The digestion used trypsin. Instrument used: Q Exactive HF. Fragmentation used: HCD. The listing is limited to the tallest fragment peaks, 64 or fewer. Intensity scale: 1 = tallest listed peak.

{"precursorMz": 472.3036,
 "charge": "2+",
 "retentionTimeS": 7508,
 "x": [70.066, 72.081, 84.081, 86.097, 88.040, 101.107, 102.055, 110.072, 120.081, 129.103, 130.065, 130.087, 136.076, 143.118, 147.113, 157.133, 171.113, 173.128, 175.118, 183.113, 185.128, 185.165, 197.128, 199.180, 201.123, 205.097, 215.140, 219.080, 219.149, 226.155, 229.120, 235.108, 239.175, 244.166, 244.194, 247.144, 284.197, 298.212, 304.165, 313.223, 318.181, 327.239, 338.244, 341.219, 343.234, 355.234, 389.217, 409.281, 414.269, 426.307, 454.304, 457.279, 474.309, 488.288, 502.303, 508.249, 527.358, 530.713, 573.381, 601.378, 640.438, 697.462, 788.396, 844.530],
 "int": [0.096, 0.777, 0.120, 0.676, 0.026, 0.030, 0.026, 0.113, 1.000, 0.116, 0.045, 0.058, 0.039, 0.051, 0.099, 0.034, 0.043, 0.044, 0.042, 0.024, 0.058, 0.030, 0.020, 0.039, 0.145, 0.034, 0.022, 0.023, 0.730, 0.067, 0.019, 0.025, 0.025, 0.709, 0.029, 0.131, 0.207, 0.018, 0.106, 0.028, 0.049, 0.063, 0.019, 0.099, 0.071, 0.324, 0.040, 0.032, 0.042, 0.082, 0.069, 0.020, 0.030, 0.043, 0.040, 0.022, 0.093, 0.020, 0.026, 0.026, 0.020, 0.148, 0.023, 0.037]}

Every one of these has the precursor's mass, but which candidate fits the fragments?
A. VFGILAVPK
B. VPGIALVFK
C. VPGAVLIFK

A, that is, VFGILAVPK. b and y ion matches: 10 for A, 3 for B and 3 for C.

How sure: 0.99
Annotated peaks: 70.066: imm. P | 72.081: imm. V | 84.081: imm. K-17 | 86.097: imm. L/I | 101.107: imm. K | 120.081: imm. F | 129.103: y1-18 | 130.087: y1-17 | 143.118: internal-GI-28 | 147.113: y1 | 157.133: internal-LA-28 | 171.113: internal-GI | 185.128: internal-LA | 197.128: internal-VP | 205.097: internal-FG | 219.149: a2 | 226.155: y2-18 | 244.166: y2 | 247.144: b2 | 284.197: internal-GIL | 298.212: internal-ILA | 304.165: b3 | 318.181: internal-FGI | 343.234: y3 | 355.234: internal-GILA | 414.269: y4 | 527.358: y5 | 640.438: y6 | 697.462: y7 | 844.530: y8